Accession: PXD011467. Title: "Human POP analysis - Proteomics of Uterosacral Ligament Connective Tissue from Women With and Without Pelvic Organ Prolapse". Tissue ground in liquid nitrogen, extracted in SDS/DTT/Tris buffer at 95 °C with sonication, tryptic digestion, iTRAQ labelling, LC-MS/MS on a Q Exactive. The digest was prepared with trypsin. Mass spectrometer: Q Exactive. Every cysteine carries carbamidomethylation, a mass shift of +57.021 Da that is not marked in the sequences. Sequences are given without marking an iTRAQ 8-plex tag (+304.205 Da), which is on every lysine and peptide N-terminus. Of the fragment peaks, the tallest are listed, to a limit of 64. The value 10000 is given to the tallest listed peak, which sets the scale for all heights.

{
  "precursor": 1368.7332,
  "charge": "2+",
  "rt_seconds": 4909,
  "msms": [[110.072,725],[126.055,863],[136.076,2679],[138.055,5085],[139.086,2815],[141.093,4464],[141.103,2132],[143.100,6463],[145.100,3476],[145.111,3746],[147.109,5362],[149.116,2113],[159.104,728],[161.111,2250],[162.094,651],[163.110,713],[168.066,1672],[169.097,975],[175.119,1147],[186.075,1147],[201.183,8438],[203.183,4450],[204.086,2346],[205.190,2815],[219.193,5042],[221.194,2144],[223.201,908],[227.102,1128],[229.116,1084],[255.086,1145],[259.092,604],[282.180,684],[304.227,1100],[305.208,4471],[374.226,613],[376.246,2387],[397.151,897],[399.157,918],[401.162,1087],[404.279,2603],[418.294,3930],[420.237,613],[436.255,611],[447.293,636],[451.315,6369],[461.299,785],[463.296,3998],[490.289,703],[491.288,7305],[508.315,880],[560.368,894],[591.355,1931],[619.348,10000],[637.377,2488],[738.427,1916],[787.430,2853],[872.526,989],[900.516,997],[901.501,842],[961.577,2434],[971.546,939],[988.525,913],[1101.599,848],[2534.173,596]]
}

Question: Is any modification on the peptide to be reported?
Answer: No reportable modification.

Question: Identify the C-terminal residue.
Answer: Lysine (K).

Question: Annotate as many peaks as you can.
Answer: 451.315 = y1 +K, 637.377 = y3 +GE, 738.427 = y4 +T, 901.501 = y5 +Y, 988.525 = y6 +S, 1101.599 = y7 +I, 491.288 = b1 +W, 619.348 = b2 +Q, 787.430 = b4 +PA, 900.516 = b5 +I, 971.546 = b6 +A, 463.296 = a1, 591.355 = a2, 872.526 = a5, 282.180 = internal PAI, 136.076 = imm. Y, 305.208 = cleaved tag

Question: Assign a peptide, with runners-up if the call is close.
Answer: WQPAIATVDSYVISYTGEK
Confidence in the match: 0.99

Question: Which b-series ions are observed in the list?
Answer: b1, b2, b4, b5 and b6.

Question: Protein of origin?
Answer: Tenascin (TNC, P24821), residues 1819 to 1837.

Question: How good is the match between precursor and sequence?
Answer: Taking 1368.7389 as the calculated m/z, the error equals -4.1 ppm.

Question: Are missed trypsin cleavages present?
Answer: The peptide contains none.